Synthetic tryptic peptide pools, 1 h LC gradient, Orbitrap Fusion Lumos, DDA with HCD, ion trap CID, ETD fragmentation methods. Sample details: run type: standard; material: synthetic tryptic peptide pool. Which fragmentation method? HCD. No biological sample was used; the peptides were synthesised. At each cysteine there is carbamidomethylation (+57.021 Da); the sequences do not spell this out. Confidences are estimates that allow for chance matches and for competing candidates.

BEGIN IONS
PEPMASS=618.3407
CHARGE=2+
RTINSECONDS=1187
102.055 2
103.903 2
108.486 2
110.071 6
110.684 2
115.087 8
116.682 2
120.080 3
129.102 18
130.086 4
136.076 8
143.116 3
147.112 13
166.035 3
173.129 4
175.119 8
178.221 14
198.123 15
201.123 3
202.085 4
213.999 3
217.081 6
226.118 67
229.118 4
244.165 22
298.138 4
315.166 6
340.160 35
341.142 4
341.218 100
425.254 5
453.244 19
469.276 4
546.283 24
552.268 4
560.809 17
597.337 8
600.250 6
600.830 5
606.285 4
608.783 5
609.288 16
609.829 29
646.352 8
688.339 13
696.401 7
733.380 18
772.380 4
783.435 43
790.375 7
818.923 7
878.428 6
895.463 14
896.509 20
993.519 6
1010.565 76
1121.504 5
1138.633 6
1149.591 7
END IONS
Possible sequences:
1. PQNLSVQQPPK 99%
PTMs: none
Theoretical neutral mass: 1234.6670 Da
Matched intensity: 70%
Precursor neutral mass: 1234.667 Da
Order not shown by the fragments: none
Peak assignments: y3 (341.218), y9 (1010.565), b2 (226.118), y7 (783.435), b3 (340.160), precursor-NH3++ (609.829), y2 (244.165), y8 (896.509), b4 (453.244), y1-H2O (129.102), y10-H2O++ (560.809), a2 (198.123), b8 (895.463), y1 (147.112), y5 (597.337), y6 (696.401), y10 (1138.633), b8-NH3 (878.428), int(NLS) (315.166), a4 (425.254), int(LS-CO) (173.129), y1-NH3 (130.086), y4 (469.276), int(LS) (201.123)